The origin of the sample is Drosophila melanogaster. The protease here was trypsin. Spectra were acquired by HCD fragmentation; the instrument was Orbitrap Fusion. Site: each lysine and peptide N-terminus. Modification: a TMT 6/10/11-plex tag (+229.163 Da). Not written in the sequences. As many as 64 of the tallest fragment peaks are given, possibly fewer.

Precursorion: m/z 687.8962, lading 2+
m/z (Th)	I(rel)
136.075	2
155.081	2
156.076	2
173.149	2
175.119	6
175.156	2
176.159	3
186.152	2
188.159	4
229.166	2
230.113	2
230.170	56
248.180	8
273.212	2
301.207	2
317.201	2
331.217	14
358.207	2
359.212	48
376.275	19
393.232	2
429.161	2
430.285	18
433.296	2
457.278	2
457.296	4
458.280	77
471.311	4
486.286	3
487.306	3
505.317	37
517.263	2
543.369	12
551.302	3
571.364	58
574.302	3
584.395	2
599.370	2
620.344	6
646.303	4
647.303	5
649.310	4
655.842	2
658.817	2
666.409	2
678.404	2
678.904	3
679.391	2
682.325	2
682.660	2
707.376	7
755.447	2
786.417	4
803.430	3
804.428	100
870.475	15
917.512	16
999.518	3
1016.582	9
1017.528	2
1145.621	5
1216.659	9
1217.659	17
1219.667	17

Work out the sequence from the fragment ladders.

From precursor m/z 687.8962 and charge 2+, the neutral mass comes to 1373.778 Da.

y ladder, read from the C-terminal end, beginning with water plus a proton (19.018):
y1 376.275: +357.257 = K(+229.16)
y2 505.317: +129.042 = E
y3 620.344: +115.027 = D
y4 707.376: +87.032 = S
y5 804.428: +97.052 = P
y6 917.512: +113.084 = L/I
y7 1016.582: +99.070 = V
Intact peptide (MH+) less the final y ion: 358.20 = E with the terminal +229.16

From a start of one proton (1.007), the b ions read from the N-terminal end:
b1 359.212: +358.205 = E with the terminal +229.16
b2 458.280: +99.068 = V
b3 571.364: +113.084 = L/I
b5 755.447: +184.083 = maybe P + S; order not shown
b6 870.475: +115.028 = D
b7 999.518: +129.043 = E
Subtracting water and the last b ion from MH+: 357.26 = K(+229.16)

Spectrum assigned to EVIPSDEK (calc. 1373.781 Da). The steps do not tell L from I, so the letters chosen there are not shown by the ladders.

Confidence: 0.99
Peak identities: 376.275 = y1, 505.317 = y2, 620.344 = y3, 707.376 = y4, 804.428 = y5, 917.512 = y6, 1016.582 = y7, 359.212 = b1, 458.280 = b2, 571.364 = b3, 755.447 = b5, 870.475 = b6, 999.518 = b7, 487.306 = y2-H2O, 786.417 = y5-H2O, 331.217 = a1, 430.285 = a2, 543.369 = a3, 429.161 = internal PSDE, 230.170 = intact tag